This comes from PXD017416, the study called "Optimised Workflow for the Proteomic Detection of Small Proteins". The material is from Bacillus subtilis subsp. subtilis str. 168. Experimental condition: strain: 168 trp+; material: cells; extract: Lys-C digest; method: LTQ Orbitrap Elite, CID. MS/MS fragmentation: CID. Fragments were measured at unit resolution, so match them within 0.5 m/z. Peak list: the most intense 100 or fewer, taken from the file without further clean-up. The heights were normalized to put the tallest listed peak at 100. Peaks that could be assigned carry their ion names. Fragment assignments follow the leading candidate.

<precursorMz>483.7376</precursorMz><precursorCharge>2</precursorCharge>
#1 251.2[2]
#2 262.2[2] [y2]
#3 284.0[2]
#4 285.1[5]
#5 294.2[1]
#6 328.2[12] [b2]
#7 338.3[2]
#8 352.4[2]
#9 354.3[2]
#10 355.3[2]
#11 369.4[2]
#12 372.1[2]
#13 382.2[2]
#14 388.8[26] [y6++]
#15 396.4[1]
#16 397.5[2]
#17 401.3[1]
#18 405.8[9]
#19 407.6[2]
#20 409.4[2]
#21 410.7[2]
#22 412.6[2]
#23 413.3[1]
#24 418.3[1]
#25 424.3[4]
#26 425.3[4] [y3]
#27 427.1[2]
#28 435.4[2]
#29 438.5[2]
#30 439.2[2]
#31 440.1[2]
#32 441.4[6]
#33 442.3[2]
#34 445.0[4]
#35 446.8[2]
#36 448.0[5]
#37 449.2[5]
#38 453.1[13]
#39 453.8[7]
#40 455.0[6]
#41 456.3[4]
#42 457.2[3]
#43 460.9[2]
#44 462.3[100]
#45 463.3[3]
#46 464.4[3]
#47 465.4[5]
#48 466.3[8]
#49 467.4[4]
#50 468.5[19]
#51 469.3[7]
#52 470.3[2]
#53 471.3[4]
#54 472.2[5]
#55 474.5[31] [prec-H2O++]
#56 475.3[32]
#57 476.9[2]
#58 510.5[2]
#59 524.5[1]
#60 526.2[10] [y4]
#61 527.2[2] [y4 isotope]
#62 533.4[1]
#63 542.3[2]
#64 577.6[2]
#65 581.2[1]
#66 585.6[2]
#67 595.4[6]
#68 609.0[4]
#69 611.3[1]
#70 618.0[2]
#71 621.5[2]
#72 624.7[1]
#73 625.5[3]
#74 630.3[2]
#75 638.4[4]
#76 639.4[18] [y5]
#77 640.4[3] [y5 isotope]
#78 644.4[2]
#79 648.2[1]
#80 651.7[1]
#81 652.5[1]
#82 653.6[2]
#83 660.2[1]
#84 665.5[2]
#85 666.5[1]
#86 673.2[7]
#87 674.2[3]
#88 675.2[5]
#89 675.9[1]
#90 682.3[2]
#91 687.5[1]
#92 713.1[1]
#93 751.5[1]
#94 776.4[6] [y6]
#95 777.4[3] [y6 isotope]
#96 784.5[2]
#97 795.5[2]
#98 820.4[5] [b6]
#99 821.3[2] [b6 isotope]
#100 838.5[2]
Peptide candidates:
1) [Carbamyl]-FHLTYDK, probability 85%
Mods: carbamylation on the N-terminus
Explained intensity: 24%
Protein's organism: Bacillus subtilis
Residues the ladder does not order: none